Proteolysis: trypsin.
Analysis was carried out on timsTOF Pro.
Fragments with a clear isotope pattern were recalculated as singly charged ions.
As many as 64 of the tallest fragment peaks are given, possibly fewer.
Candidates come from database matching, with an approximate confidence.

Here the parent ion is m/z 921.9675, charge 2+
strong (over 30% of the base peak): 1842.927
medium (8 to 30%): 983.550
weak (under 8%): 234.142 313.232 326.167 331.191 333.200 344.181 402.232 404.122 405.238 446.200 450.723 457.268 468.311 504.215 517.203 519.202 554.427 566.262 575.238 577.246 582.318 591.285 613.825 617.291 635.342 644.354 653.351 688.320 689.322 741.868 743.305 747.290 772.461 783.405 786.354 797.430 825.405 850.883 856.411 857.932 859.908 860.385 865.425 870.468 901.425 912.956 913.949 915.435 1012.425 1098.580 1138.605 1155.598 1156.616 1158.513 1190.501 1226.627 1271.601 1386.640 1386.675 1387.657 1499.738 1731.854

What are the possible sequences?
ITEIC[Carbamidomethyl]AGDPNKIEAPSK
P(correct): 0.99

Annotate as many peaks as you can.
[(234.142, "y(2)"), (326.167, "b(3)-H2O"), (344.181, "b(3)"), (402.232, "y(4)"), (404.122, "int. C[Carbamidomethyl]AGD"), (457.268, "b(4)"), (504.215, "int. TEIC[Carbamidomethyl]"), (591.285, "b(11)-H2O²⁺"), (613.825, "y(12)²⁺"), (617.291, "b(5)"), (644.354, "y(6)"), (688.320, "b(6)"), (741.868, "y(14)-NH3²⁺"), (772.461, "y(7)"), (856.411, "y(16)-H2O²⁺"), (860.385, "b(8)"), (865.425, "y(16)²⁺"), (912.956, "parent-H2O²⁺"), (983.550, "y(9)"), (1098.580, "y(10)"), (1155.598, "y(11)"), (1226.627, "y(12)"), (1386.675, "y(13)"), (1499.738, "y(14)"), (1842.927, "parent")]

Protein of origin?
Granzyme N (Gzmn, Q920S1), residues 185 to 201.

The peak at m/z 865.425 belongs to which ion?
The peak at m/z 865.425 is y(16)²⁺: the last 16 residues (TEICAGDPNKIEAPSK), charge 2+.

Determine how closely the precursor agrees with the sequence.
Since the calculated m/z is 921.9669, the error works out to +0.6 ppm.

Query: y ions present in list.
y2, y4, y6, y7, y9, y10, y11, y12, y13, y14 and y16.